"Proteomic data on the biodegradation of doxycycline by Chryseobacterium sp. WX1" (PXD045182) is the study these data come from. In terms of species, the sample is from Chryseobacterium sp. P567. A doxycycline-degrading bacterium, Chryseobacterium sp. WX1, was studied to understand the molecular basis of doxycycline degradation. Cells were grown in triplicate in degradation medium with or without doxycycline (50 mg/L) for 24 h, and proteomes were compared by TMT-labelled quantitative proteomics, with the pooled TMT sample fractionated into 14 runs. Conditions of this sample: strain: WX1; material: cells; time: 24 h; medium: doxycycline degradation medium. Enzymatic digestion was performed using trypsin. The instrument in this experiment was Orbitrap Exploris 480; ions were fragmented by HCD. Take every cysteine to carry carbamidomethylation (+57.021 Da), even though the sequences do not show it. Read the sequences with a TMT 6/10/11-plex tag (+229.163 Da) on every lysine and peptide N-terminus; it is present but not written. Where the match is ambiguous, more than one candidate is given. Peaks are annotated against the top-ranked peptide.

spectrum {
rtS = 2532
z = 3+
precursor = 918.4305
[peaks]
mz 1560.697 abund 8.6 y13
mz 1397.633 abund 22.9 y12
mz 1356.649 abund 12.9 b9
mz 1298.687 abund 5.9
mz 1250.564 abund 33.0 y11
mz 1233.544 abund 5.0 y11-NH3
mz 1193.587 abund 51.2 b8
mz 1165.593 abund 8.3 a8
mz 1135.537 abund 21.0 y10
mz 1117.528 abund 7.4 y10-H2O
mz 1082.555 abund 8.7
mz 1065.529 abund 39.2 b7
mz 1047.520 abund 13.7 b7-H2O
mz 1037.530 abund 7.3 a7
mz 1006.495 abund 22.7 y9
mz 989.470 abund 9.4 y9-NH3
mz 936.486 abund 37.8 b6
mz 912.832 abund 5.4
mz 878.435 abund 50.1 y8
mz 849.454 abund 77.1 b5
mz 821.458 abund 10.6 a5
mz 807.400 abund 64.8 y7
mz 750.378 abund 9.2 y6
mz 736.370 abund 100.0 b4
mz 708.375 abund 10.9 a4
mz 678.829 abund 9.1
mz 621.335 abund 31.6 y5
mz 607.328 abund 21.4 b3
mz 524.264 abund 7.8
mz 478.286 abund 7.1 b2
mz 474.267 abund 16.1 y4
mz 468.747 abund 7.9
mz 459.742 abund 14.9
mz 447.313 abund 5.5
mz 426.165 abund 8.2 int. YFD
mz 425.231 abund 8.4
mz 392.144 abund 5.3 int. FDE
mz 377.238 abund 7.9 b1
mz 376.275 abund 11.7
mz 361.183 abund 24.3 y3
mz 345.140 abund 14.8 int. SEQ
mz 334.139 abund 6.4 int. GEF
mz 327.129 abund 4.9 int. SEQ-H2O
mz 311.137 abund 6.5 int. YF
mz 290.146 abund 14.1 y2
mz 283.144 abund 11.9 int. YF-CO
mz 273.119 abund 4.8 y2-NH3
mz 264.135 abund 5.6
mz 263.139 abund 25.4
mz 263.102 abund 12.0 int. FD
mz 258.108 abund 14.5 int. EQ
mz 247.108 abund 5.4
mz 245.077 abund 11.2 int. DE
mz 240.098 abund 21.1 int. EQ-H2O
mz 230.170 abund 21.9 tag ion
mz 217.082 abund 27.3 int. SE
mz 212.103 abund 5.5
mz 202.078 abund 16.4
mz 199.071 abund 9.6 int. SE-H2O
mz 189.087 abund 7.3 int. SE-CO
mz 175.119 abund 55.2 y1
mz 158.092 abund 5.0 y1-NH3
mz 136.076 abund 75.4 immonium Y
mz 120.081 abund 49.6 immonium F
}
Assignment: FTEEISEQYFDEQAGEFLADR (confidence 99%)
Error: -0.4 ppm | Share of listed intensity explained: 89% | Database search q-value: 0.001